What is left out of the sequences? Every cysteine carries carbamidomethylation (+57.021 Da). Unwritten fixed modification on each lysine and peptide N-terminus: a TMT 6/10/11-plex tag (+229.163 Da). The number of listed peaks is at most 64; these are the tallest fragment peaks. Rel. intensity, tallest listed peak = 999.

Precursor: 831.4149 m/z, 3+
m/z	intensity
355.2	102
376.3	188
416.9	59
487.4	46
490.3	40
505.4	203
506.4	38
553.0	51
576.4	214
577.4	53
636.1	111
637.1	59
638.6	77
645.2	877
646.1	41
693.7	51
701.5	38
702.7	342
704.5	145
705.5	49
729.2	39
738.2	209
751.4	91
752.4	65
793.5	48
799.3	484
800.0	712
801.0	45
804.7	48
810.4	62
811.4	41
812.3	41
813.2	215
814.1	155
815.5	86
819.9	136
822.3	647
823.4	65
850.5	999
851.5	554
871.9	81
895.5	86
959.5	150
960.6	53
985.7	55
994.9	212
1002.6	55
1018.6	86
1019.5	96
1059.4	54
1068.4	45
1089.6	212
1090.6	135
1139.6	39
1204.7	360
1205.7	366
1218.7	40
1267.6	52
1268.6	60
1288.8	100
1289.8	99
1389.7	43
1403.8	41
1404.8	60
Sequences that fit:
- DYENVPAADPSGSQQQAEK (prob. 0.99)
Chemical formula: C100[13C]8H168N26[15N]2O39; Error: -0.2 ppm; Intensity explained: 58%; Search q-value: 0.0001; Protein match: Lymphocyte transmembrane adapter 1 (LAX1, Q8IWV1); Protein's organism: Homo sapiens; Order not shown by the fragments: D1-N4, P6-A7, P10-S11, G12-Q14
Annotated peaks: 376.3 is y(1) | 505.4 is y(2) | 576.4 is y(3) | 704.5 is y(4) | 416.9 is y(5)^2+ | 553.0 is y(8)^2+ | 1288.8 is y(10) | 645.2 is y(10)^2+ | 1403.8 is y(11) | 702.7 is y(11)^2+ | 738.2 is y(12)^2+ | 871.9 is y(15)^2+ | 751.4 is b(4) | 850.5 is b(5) | 1018.6 is b(7) | 1089.6 is b(8) | 1204.7 is b(9) | 994.9 is b(17)^2+ | 487.4 is y(2)-H2O | 815.5 is y(5)-NH3 | 636.1 is y(10)-H2O^2+ | 813.2 is y(14)-H2O^2+ | 490.3 is b(2)-H2O | 506.4 is y(2) iso1 | 577.4 is y(3) iso1 | 705.5 is y(4) iso1 | 851.5 is b(5) iso1 | 1090.6 is b(8) iso1 | 1289.8 is y(10) iso1

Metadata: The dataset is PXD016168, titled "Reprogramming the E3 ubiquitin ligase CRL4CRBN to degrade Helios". Species: Homo sapiens. Digestion: trypsin. Fragmentation by CID; spectra measured on Orbitrap Fusion Lumos. Fragment masses are of low resolution, good to about 0.5 m/z.